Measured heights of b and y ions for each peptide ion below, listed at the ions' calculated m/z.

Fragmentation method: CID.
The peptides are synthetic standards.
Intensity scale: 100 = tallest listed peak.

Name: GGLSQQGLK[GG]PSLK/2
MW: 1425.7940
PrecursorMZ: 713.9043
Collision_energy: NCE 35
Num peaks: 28
228.134 1 b3
260.197 3 y2
315.166 3 b4
347.229 3 y3
428.766 2 y7^2+
443.225 6 b5
444.282 100 y4
492.267 2 b9^2+
492.795 3 y8^2+
556.825 5 y9^2+
571.283 8 b6
584.309 9 b11^2+
600.341 27 y10^2+
628.305 5 b7
640.852 7 b12^2+
656.883 38 y11^2+
685.394 7 y12^2+
686.420 46 y5
741.389 8 b8
799.504 15 y6
856.525 36 y7
983.527 73 b9
984.584 37 y8
1080.580 2 b10
1112.642 3 y9
1167.612 5 b11
1199.674 2 y10
1280.696 8 b12

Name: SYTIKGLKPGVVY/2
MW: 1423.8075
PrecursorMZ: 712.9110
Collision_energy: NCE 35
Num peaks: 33
251.103 8 b2
281.150 5 y2
325.679 10 b6^2+
352.150 21 b3
380.218 1 y3
382.221 8 b7^2+
416.750 1 y8^2+
437.239 5 y4
446.269 3 b8^2+
465.234 9 b4
480.797 6 y9^2+
494.795 2 b9^2+
523.306 2 b10^2+
534.292 48 y5
537.340 8 y10^2+
572.840 8 b11^2+
587.863 20 y11^2+
593.329 6 b5
622.374 28 b12^2+
650.351 11 b6
662.387 24 y6
669.395 8 y12^2+
763.435 49 b7
775.471 11 y7
832.493 100 y8
891.530 28 b8
960.588 51 y9
988.583 3 b9
1045.604 2 b10
1073.672 9 y10
1144.672 14 b11
1174.719 5 y11
1243.741 2 b12

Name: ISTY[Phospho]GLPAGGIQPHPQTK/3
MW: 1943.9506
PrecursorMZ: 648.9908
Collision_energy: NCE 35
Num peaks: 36
201.123 2 b2
248.160 2 y2
305.669 2 y5^2+
354.195 15 y6^2+
418.225 6 y7^2+
473.272 33 y4
474.767 9 y8^2+
503.277 5 y9^2+
531.788 15 y10^2+
545.201 6 b4
567.307 9 y11^2+
602.222 8 b5
610.331 8 y5
615.833 100 y12^2+
672.375 8 y13^2+
700.886 38 y14^2+
707.383 71 y6
715.306 21 b6
736.850 6 b14^2+
785.377 2 b15^2+
812.359 3 b7
822.401 36 y15^2+
835.442 14 y7
849.406 5 b16^2+
872.925 53 y16^2+
883.396 5 b8
899.930 9 b17^2+
916.441 42 y17^2+
940.418 8 b9
948.526 2 y8
997.439 26 b10
1005.548 2 y9
1062.569 3 y10
1110.523 6 b11
1230.659 5 y12
1238.582 3 b12

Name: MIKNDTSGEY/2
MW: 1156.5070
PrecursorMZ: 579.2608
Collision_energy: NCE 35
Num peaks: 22
182.081 14 y1
245.132 19 b2
311.124 3 y2
368.145 5 y3
373.227 5 b3
395.692 1 b7^2+
424.203 3 b8^2+
455.177 10 y4
457.199 4 y8^2+
487.270 4 b4
488.724 76 b9^2+
513.741 5 y9^2+
556.225 24 y5
602.297 11 b5
671.252 2 y6
703.344 15 b6
785.295 15 y7
790.376 14 b7
847.398 11 b8
913.390 100 y8
976.440 47 b9
1026.474 9 y9

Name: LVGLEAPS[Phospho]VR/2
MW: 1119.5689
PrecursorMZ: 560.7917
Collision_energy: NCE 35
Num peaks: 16
175.119 2 y1
213.160 10 b2
270.181 8 b3
274.187 3 y2
383.265 10 b4
441.186 5 y3
454.716 3 y8^2+
504.250 8 y9^2+
512.308 100 b5
538.238 30 y4
583.345 14 b6
609.276 23 y5
738.318 20 y6
851.402 2 y7
908.424 40 y8
946.465 3 b9

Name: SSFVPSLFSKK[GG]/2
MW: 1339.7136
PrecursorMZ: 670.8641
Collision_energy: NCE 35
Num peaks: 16
322.140 16 b3
389.251 1 y2
421.208 16 b4
460.764 17 y7^2+
476.283 4 y3
510.298 6 y8^2+
583.832 6 y9^2+
605.293 1 b6
623.351 7 y4
627.348 3 y10^2+
718.377 2 b7
736.435 1 y5
823.467 3 y6
865.445 1 b8
920.520 100 y7
1019.588 4 y8

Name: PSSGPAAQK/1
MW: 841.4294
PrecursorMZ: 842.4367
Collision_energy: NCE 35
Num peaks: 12
275.171 4 y2
329.146 4 b4
346.208 9 y3
417.246 4 y4
426.198 4 b5
497.235 22 b6
514.298 58 y5
568.273 68 b7
571.320 54 y6
658.352 100 y7
696.331 94 b8
745.384 32 y8

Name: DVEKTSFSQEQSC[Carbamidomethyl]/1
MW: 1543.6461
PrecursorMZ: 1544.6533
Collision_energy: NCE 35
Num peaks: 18
472.240 3 b4
523.182 3 y4
573.288 13 b5
651.240 4 y5
660.320 9 b6
738.272 11 y6
807.388 27 b7
885.341 15 y7
894.420 16 b8
972.373 20 y8
1022.479 29 b9
1073.420 24 y9
1151.521 57 b10
1201.515 100 y10
1279.580 83 b11
1330.558 61 y11
1366.612 70 b12
1429.626 94 y12

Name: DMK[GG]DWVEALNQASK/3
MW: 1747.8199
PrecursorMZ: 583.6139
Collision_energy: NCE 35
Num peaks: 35
217.124 5 y4^2+
234.145 19 y2
245.110 4 b3^2+
247.075 7 b2
274.145 5 y5^2+
305.182 6 y3
330.687 11 y6^2+
366.206 13 y7^2+
395.663 7 b5^2+
430.727 12 y8^2+
433.241 14 y4
445.197 40 b6^2+
480.261 19 y9^2+
489.213 22 b3
509.719 33 b7^2+
545.237 100 b8^2+
547.283 81 y5
573.301 17 y10^2+
601.779 23 b9^2+
604.240 8 b4
630.815 14 y11^2+
658.801 7 b10^2+
660.367 56 y6
722.830 19 b11^2+
731.405 64 y7
751.884 87 y12^2+
758.348 69 b12^2+
790.319 20 b5
801.865 31 b13^2+
817.404 14 y13^2+
860.447 39 y8
889.387 31 b6
1018.430 10 b7
1089.467 7 b8
1202.551 2 b9

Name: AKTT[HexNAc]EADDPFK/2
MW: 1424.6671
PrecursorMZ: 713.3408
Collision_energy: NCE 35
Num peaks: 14
294.181 4 y2
301.187 3 b3
391.234 100 y3
460.714 1 b7^2+
506.261 35 y4
613.775 3 y9^2+
621.288 2 y5
677.822 3 y10^2+
692.325 11 y6
821.368 4 y7
920.421 22 b7
1035.448 64 b8
1125.495 3 y8
1226.542 18 y9

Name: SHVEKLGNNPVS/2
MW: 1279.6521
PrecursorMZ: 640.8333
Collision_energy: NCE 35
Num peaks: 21
225.098 18 b2
302.171 9 y3
324.167 15 b3
416.214 3 y4
453.209 12 b4
490.251 3 b9^2+
528.788 2 y10^2+
530.257 11 y5
538.778 14 b10^2+
581.304 6 b5
587.278 13 y6
588.312 100 b11^2+
597.317 11 y11^2+
694.388 10 b6
700.362 7 y7
751.410 4 b7
828.457 11 y8
865.453 7 b8
957.500 27 y9
979.496 20 b9
1056.568 42 y10

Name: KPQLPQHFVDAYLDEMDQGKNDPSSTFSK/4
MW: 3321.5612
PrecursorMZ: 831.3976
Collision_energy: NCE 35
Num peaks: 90
277.161 1 b7^3+
326.184 4 b8^3+
328.666 4 y6^2+
354.214 2 b3
370.852 3 y10^3+
381.213 6 y3
397.549 3 b10^3+
415.238 34 b7^2+
432.546 3 y12^3+
434.706 2 y8^2+
467.298 10 b4
470.888 2 y13^3+
475.582 13 b12^3+
482.261 5 y4
488.772 51 b8^2+
491.727 5 y9^2+
513.277 1 b13^3+
514.568 3 y14^3+
538.306 40 b9^2+
551.619 3 b14^3+
555.775 10 y10^2+
564.350 6 b5
569.293 6 y5
584.286 7 y11^2+
594.633 2 b15^3+
595.819 22 b10^2+
631.338 42 b11^2+
633.619 10 y17^3+
638.314 5 b16^3+
648.315 26 y12^2+
656.325 7 y6
676.656 8 b17^3+
687.974 10 y18^3+
692.409 35 b6
705.828 10 y13^2+
711.653 8 y19^3+
712.870 52 b12^2+
719.342 8 b18^3+
738.349 12 b19^3+
749.995 11 y20^3+
753.378 96 y7
769.412 40 b13^2+
771.349 16 y14^2+
781.048 7 b20^3+
783.018 12 y21^3+
819.062 16 b21^3+
835.870 3 y15^2+
857.404 33 b22^3+
868.405 11 y8
877.727 21 y23^3+
889.755 7 b23^3+
891.446 24 b15^2+
893.383 39 y16^2+
918.766 10 b24^3+
920.413 11 y24^3+
949.925 35 y17^2+
952.764 16 y25^3+
956.967 18 b16^2+
976.536 6 b8
981.459 5 b26^3+
982.448 25 y9
990.459 15 y26^3+
1014.480 51 b17^2+
1030.482 7 b27^3+
1031.457 43 y18^2+
1033.145 22 y27^3+
1059.493 14 b28^3+
1065.496 74 y28^3+
1066.976 51 y19^2+
1075.605 6 b9
1078.510 18 b18^2+
1107.020 9 b19^2+
1110.543 7 y10
1124.489 100 y20^2+
1167.564 11 y11
1171.068 5 b20^2+
1174.023 98 y21^2+
1190.632 5 b10
1247.558 37 y22^2+
1261.669 2 b11
1285.603 3 b22^2+
1295.623 6 y12
1316.087 7 y23^2+
1334.129 1 b23^2+
1380.116 6 y24^2+
1410.650 4 y13
1421.161 1 b25^2+
1424.732 1 b12
1428.643 4 y25^2+
1785.760 1 y16